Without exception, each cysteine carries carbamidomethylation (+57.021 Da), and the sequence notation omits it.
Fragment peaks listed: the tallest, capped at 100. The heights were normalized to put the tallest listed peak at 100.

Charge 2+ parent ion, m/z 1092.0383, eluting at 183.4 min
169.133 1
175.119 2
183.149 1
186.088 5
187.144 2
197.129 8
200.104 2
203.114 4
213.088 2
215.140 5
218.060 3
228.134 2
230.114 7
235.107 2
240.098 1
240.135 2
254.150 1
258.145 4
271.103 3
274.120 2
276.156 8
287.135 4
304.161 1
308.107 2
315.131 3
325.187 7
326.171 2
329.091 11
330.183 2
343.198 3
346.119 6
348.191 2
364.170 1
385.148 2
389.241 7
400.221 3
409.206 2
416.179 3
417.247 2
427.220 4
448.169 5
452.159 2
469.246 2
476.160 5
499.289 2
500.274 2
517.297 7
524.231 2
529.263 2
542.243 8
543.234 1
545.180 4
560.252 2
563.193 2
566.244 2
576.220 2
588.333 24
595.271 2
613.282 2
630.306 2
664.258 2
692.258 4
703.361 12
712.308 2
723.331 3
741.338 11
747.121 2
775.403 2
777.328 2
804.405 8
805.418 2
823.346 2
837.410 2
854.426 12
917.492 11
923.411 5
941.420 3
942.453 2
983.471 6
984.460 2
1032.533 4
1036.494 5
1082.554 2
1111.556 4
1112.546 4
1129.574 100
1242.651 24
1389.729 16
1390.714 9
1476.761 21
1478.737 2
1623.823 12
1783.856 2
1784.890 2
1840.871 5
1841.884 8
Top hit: LTQGCFSFLPDLTDAQIEK (99%)
Monoisotopic mass: 2182.0616 Da | Error: +0.2 ppm | Share of listed intensity explained: 74% | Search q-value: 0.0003 | Residues the ladder does not order: L1-T2, E18-K19
Labelled peaks: y10 (1129.574) | y5 (588.333) | y11 (1242.651) | y13 (1476.761) | y12 (1389.729) | y6 (703.361) | y14 (1623.823) | y8 (917.492) | b5-H2O (542.243) | y7 (804.405) | y16 iso1 (1841.884) | b2-H2O (197.129) | y2 (276.156) | y3 (389.241) | y4 (517.297) | int. TQ (230.114) | b3-H2O (325.187) | int. QGC (346.119) | y16 (1840.871) | b8-H2O (923.411) | b2 (215.140) | b9-H2O (1036.494) | int. QG (186.088) | y9 (1032.533) | y2-H2O (258.145) | int. PDLT (427.220) | y10-NH3 (1112.546) | int. TQG (287.135) | y10-H2O (1111.556) | b4 (400.221) | int. DAQ (315.131) | int. TDAQ (416.179) | int. GC (218.060) | b3 (343.198) | b8 (941.420) | b3-NH3 (326.171) | int. CF (308.107) | int. SFL (348.191) | y15 (1783.856) | int. PD (213.088) | b7-NH3 (777.328) | a2 (187.144) | y4-H2O (499.289) | int. PDLTDA (613.282) | b5 (560.252) | int. SFL-H2O (330.183) | y4-NH3 (500.274) | int. FS (235.107) | int. GCFS (452.159) | int. AQ (200.104) | b5-NH3 (543.234)

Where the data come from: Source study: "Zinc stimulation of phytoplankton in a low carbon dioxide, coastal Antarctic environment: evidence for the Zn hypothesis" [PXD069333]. Protein digestion was performed with trypsin. Data were collected on Orbitrap Fusion.